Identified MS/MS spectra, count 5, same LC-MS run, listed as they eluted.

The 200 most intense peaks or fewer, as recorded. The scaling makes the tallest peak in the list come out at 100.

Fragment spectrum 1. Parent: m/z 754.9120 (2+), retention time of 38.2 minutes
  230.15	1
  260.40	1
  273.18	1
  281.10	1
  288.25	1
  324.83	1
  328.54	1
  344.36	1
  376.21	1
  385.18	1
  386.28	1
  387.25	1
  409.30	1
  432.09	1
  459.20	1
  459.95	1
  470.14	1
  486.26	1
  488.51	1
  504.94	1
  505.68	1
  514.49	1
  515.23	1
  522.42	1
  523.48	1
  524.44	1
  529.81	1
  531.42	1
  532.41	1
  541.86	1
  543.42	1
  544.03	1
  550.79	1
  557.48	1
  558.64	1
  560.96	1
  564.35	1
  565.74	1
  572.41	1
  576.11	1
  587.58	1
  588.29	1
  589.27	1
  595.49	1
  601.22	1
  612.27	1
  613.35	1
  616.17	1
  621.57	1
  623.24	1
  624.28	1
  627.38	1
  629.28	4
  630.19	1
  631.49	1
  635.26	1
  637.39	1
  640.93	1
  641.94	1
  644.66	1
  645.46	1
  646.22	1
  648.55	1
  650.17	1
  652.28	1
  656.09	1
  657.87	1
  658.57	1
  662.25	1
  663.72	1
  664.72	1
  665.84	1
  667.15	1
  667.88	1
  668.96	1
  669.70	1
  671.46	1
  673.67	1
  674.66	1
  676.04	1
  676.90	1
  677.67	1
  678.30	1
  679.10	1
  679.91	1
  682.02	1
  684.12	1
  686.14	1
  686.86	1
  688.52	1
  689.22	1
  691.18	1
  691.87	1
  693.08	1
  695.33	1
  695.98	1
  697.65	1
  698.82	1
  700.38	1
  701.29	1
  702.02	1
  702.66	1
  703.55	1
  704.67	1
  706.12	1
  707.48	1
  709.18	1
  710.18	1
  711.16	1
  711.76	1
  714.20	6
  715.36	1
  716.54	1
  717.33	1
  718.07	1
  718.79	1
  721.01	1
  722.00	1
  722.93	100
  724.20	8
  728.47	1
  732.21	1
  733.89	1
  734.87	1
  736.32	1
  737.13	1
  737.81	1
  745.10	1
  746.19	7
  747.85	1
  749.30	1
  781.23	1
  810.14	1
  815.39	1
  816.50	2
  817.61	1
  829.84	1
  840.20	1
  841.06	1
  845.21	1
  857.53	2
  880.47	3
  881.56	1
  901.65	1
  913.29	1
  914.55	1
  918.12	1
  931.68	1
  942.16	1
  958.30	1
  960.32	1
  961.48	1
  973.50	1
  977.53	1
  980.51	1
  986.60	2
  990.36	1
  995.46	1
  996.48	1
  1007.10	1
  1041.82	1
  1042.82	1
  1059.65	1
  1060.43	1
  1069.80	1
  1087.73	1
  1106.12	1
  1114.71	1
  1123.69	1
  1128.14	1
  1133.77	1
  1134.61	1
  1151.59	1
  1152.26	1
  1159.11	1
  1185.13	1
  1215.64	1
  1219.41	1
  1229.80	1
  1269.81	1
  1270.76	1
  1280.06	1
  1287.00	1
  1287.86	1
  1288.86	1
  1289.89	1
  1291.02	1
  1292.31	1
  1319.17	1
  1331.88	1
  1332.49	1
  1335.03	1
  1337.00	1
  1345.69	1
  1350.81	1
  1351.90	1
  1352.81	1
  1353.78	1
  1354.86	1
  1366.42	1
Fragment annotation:
746.19 parent-H2O++
629.28 b3+
880.47 y5+
986.60 b6+
857.53 b5+
630.19 b3+ M+1
881.56 y5+ M+1
Candidates: {"[+229.1629]-RQDVEEM[+15.9949]K[+229.1629]": 0.90}
Intensity explained: 11%
Order not fixed by the main ion series: R1-D3, V4-E5, M7-K8

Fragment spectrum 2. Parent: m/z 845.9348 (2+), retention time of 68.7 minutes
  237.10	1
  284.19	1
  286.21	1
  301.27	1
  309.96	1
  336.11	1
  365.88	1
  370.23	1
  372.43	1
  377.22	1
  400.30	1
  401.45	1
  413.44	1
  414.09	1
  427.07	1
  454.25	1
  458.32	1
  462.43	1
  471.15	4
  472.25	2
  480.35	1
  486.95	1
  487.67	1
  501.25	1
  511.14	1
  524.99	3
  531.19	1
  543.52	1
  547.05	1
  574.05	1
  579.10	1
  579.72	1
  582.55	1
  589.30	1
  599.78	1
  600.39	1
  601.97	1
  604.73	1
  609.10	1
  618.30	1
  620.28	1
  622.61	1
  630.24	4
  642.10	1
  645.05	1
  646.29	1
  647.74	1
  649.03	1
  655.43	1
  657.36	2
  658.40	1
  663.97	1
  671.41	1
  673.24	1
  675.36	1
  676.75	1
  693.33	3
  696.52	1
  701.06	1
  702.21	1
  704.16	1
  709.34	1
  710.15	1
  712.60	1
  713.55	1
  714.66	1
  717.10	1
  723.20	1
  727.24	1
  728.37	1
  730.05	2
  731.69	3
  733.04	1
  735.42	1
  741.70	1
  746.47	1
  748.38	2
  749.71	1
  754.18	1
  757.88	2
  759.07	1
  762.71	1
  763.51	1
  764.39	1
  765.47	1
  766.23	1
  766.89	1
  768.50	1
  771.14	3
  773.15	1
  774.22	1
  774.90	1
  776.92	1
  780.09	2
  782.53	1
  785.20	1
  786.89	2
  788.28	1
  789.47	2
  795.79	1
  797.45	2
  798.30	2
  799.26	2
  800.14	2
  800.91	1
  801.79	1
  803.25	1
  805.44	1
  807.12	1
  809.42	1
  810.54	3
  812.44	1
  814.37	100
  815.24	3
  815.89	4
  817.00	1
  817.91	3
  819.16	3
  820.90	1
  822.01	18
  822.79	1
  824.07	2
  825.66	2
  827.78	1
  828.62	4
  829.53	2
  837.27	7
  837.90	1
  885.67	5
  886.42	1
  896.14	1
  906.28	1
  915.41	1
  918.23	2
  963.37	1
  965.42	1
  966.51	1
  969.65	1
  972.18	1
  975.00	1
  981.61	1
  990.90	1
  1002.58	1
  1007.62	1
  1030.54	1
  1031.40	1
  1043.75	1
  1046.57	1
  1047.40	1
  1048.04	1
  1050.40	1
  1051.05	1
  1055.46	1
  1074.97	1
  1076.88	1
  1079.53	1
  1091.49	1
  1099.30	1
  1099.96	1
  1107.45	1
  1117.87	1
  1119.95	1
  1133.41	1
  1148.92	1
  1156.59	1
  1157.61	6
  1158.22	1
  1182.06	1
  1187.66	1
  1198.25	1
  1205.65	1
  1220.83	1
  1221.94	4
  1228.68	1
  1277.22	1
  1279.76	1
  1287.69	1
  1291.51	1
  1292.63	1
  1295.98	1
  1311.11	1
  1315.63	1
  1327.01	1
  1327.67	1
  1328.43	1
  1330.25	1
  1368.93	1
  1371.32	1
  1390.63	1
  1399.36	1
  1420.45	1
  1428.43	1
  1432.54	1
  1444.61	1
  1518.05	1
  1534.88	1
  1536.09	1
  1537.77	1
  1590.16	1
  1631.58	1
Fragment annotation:
471.15 y5+
Candidates: {"[+229.1629]-AVSSAGM[+15.9949]ELEGPAAR": 0.90}
Intensity explained: 1%
Organism: Paratrimastix pyriformis
Order not fixed by the main ion series: A1-E10, G11-R15

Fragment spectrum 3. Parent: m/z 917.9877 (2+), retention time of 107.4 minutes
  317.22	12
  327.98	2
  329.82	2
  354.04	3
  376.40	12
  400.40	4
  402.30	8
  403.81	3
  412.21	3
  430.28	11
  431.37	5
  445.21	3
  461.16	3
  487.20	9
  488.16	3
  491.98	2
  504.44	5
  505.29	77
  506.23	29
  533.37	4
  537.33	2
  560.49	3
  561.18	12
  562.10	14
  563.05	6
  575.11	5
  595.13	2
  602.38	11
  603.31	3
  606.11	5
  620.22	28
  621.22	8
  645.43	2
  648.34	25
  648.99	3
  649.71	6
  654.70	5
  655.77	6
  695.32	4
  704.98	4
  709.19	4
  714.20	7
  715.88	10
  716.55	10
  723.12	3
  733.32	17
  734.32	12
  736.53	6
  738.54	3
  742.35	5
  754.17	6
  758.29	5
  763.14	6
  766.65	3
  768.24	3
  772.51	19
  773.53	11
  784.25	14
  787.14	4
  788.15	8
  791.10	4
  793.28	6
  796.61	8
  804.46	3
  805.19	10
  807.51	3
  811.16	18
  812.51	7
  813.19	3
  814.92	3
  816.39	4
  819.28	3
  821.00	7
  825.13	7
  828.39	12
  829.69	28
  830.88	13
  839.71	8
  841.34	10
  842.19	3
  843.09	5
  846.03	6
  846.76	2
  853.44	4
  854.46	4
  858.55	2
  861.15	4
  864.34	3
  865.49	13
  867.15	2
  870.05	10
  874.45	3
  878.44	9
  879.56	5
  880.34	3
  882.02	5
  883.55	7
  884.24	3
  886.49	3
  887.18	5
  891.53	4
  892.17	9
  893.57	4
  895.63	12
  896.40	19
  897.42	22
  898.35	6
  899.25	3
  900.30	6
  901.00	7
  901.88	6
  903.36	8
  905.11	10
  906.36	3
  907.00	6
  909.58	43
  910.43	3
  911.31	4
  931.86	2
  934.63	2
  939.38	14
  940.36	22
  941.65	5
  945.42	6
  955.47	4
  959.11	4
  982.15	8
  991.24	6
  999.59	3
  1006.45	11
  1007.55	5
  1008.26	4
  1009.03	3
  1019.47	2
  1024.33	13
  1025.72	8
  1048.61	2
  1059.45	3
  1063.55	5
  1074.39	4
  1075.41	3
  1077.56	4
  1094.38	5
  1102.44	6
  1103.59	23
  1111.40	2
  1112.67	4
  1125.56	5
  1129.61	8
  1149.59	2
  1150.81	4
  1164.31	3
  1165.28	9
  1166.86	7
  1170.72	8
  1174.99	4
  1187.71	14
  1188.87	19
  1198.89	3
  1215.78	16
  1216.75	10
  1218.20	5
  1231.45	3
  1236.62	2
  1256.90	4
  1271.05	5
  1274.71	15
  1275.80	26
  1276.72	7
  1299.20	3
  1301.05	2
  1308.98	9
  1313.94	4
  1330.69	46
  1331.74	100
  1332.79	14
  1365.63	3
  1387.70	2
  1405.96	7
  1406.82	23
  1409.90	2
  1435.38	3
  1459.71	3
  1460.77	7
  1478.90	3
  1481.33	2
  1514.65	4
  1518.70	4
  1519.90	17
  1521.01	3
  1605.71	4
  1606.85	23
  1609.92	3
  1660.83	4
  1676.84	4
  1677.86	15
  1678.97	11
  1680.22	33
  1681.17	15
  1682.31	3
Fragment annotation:
505.29 y2+
1330.69 b9+
506.23 y2+ M+1
620.22 y3+
648.34 b4+
896.40 y5+
733.32 y4+
1215.78 b8+
1274.71 y8+
1187.71 y7+
939.38 b6+
1024.33 y6+
376.40 y1+
317.22 b1+
561.18 b3+
430.28 b2+
602.38 y3-H2O+
1006.45 y6-H2O+
1216.75 b8+ M+1
878.44 y5-H2O+
487.20 y2-H2O+
402.30 a2+
621.22 y3+ M+1
1102.44 b7+
879.56 y5-H2O+ M+1
1518.70 y10+
533.37 a3+
488.16 y2-H2O+ M+1
412.21 b2-H2O+
1459.71 b10+
1387.70 y9-H2O+
Candidates: {"[+229.1629]-SLMSYQYIDEK[+229.1629]": 0.99}
Intensity explained: 27%
Organism: Paratrimastix pyriformis
Order not fixed by the main ion series: none

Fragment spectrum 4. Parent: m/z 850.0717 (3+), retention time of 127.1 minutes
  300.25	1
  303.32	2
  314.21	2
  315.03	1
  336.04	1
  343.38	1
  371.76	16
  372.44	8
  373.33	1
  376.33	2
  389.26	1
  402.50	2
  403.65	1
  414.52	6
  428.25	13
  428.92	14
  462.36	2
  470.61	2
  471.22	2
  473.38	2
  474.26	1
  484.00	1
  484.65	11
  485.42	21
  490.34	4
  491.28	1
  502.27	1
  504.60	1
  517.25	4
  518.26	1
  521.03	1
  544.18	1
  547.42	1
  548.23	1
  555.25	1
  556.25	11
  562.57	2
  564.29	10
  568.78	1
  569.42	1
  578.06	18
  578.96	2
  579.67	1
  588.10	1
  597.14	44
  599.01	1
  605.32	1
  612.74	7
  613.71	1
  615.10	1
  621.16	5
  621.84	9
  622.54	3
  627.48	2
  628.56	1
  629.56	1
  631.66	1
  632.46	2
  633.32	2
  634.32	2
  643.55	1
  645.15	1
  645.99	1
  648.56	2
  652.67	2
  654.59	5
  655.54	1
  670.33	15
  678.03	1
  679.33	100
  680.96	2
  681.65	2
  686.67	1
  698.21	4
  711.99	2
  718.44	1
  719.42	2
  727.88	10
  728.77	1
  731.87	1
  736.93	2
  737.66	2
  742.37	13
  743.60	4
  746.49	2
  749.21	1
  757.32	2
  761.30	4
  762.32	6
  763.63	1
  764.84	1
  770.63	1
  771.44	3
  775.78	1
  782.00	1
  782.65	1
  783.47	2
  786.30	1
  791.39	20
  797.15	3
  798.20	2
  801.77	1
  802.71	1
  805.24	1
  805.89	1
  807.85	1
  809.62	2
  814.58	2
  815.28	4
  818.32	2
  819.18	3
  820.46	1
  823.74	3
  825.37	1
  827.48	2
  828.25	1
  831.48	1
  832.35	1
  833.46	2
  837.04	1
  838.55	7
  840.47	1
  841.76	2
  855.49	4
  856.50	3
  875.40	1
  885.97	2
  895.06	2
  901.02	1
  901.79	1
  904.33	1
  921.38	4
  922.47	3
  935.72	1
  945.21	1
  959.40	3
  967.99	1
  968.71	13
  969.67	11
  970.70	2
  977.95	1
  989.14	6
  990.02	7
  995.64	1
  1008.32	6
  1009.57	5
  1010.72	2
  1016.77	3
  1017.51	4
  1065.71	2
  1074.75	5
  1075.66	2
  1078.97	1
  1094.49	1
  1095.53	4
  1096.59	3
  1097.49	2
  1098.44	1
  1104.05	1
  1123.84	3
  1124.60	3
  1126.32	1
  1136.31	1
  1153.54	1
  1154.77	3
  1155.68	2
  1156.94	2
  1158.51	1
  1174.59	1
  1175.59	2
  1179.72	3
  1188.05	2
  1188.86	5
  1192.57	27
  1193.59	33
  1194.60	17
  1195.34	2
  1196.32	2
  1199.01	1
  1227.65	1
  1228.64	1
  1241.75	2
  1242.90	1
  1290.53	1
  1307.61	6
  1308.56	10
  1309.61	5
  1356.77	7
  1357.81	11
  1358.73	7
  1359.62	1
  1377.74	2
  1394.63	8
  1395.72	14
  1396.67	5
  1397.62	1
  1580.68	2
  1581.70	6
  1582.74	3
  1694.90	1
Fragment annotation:
679.33 b9++
597.14 y10++
1192.57 y10+
578.06 b7++
371.76 b4++
670.33 b9-H2O++ or b9-NH3++
742.37 b4+
428.25 b5++
968.71 b6+
727.88 b10++
621.84 b8++
1394.63 y12+
1356.77 b9+
1307.61 y11+
654.59 y11++
921.38 y7+
490.34 b2+
517.25 y4+
761.30 y6+
855.49 b5+
1095.53 y9+
922.47 y7+ M+1
1016.77 b15++
1154.77 b7+
856.50 b5+ M+1
627.48 b3+
402.50 y3+
1155.68 b7+ M+1
632.46 y5+
491.28 b2+ M+1
518.26 y4+ M+1
Candidates: {"[+229.1629]-LFHDLLWSDPSSC[+57.0215]EDDVQR": 0.99}
Intensity explained: 41%
Organism: Paratrimastix pyriformis
Order not fixed by the main ion series: L1-F2, V17-R19

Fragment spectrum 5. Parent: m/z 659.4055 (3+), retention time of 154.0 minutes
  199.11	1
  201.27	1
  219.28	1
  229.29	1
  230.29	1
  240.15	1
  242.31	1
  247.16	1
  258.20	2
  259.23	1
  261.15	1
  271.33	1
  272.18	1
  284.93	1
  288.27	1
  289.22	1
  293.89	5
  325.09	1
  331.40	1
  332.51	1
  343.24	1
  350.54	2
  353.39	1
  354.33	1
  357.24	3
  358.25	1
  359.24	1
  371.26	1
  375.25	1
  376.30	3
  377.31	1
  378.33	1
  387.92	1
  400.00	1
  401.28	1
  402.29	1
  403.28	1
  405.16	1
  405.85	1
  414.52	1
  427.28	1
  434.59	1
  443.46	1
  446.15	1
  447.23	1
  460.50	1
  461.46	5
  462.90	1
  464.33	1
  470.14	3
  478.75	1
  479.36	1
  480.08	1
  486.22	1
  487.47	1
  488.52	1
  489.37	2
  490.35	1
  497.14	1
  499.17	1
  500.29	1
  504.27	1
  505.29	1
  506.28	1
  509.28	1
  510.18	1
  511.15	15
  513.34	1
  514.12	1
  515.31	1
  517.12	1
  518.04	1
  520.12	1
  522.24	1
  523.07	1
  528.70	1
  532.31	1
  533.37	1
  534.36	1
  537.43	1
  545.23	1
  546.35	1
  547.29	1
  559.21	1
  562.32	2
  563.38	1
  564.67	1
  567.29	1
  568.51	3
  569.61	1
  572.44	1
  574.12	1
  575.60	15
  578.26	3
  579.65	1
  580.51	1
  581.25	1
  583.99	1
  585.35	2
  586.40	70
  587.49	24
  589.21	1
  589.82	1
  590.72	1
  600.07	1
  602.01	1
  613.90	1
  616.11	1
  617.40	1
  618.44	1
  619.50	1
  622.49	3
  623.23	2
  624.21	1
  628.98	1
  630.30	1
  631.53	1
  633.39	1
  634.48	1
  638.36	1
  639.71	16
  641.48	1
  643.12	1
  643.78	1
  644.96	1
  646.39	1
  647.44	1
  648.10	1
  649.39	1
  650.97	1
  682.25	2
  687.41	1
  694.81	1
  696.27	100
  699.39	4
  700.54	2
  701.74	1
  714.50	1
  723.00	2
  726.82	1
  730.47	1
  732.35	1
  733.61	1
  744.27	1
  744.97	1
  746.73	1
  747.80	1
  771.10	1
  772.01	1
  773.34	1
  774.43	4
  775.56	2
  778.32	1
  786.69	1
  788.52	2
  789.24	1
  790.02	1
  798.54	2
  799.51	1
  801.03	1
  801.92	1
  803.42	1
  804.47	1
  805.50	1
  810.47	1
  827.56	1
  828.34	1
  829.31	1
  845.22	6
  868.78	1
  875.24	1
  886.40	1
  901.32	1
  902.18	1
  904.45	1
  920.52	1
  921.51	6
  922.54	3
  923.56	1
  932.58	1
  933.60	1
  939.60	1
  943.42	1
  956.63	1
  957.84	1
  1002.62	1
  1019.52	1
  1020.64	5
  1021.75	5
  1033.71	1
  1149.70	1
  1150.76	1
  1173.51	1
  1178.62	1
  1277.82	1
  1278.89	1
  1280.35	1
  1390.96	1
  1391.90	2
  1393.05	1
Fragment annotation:
696.27 b10++
586.40 y3+
587.49 y3+ M+1
639.71 b9++
511.15 b7++
575.60 b8++
921.51 b6+
1020.64 b7+
293.89 y3++
461.46 b6++
774.43 b5+
922.54 b6+ M+1
376.30 y1+
568.51 y3-H2O+
489.37 y2+
775.56 b5+ M+1
377.31 y1+ M+1
569.61 y3-H2O+ M+1
490.35 y2+ M+1
Candidates: {"[+229.1629]-FQGVLFVEQLPLK[+229.1629]": 0.99}
Intensity explained: 71%
Organism: Paratrimastix pyriformis
Order not fixed by the main ion series: F1-L5

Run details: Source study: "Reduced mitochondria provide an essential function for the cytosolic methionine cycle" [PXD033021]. Sample from Paratrimastix pyriformis. Recorded for this sample: material: cells; tmt channels: differential centrifugation subcellular fractions (LOPIT). Digestion was done with trypsin. Fragmentation: CID; instrument: Orbitrap Fusion. Expect fragment mass errors of up to 0.5 m/z.